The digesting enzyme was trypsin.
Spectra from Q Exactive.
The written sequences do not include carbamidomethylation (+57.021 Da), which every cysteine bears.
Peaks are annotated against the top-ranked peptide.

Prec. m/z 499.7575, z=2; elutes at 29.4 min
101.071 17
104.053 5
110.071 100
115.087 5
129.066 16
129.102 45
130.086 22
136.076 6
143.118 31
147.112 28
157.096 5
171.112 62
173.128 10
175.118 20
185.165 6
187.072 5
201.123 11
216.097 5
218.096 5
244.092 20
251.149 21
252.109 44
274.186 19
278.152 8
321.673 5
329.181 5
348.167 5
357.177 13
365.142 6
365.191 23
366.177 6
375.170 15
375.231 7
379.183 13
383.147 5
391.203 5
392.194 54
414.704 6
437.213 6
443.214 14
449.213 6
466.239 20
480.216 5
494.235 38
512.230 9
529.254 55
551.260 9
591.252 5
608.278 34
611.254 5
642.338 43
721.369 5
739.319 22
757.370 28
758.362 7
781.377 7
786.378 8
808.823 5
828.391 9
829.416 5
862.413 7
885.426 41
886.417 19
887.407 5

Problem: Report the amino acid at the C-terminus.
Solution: Lysine [K].

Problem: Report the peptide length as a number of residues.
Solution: Peptide length = 9 residues.

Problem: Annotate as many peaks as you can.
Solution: 101.071: internal-GA-28 | 104.053: immonium M | 110.071: immonium H | 129.066: internal-GA | 129.102: y1-18 | 130.086: y1-17 | 143.118: a2 | 147.112: y1 | 171.112: b2 | 187.072: internal-AD | 244.092: internal-GAD | 251.149: internal-LH | 252.109: internal-HN | 278.152: y2 | 321.673: y5^2 | 329.181: a4 | 357.177: b4 | 365.191: internal-LHN | 366.177: internal-DLH | 375.170: y3-17 | 379.183: y6^2 | 383.147: internal-HNM | 392.194: y3 | 414.704: y7^2 | 437.213: internal-ADLH | 443.214: y8^2 | 480.216: internal-DLHN | 512.230: y4-17 | 529.254: y4 | 642.338: y5 | 721.369: b7 | 757.370: y6 | 828.391: y7 | 885.426: y8

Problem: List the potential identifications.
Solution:
#1 LGADLHNMK, 99%